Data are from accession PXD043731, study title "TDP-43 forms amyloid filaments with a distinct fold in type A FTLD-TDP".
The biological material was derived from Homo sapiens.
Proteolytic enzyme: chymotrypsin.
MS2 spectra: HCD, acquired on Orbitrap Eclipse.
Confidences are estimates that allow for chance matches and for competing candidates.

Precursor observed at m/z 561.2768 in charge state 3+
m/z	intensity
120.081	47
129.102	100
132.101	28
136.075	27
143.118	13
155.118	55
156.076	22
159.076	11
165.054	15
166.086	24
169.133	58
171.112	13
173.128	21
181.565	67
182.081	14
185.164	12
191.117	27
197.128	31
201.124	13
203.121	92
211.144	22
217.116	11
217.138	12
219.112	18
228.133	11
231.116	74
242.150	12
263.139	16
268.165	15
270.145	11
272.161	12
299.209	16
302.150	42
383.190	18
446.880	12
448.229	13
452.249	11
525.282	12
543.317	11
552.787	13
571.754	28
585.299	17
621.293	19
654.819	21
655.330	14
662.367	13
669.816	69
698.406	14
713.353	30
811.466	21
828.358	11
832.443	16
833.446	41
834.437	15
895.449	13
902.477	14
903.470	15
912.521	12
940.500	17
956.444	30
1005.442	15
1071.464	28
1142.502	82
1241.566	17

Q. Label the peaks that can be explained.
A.
156.076	y1 +H
585.299	y4 +C[+57.0215]IR
713.353	y5 +Q
956.444	y7 +QD
1071.464	y8 +D
1142.502	y9 +A
571.754	y9²⁺
1241.566	y10 +V
621.293	y10²⁺
669.816	y11²⁺ +P
446.880	y11³⁺
231.116	b2 +VM
203.121	a2
268.165	PVA internal
383.190	PVAD internal

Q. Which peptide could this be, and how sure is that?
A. VMLPVADQDQC[+57.0215]IRH
Estimated probability: 0.99